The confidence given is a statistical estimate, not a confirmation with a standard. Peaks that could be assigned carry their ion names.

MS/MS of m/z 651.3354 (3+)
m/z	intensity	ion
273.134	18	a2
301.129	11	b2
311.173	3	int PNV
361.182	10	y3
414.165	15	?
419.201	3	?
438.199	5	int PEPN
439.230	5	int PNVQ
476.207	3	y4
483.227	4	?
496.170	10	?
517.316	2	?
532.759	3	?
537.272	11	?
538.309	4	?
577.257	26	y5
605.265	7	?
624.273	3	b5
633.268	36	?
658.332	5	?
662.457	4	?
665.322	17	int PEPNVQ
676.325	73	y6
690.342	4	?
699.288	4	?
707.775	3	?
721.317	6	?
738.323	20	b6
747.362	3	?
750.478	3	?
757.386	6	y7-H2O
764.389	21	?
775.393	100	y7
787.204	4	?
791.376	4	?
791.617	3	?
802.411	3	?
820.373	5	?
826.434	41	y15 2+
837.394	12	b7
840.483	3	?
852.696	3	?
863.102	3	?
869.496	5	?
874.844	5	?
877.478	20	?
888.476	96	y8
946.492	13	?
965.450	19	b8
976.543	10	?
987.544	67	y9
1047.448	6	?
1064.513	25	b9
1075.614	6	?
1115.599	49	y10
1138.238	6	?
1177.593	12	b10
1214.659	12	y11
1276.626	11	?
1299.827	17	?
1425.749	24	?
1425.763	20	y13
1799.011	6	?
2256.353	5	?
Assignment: NWPEPNVQVIVVTDGER
ID confidence: very high
Close rivals: n/a
Modified residues: none
Monoisotopic mass: 1950.9799 Da
Protein: Malic enzyme (PHYPA_010488, A0A2K1KC11)
Observed mass: 1950.984 Da
Order taken from the database: N1-W2, P3-E4, G15-R17

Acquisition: Organism of origin: Physcomitrium patens. enzyme=trypsin. Instrument | LTQ Orbitrap Velos.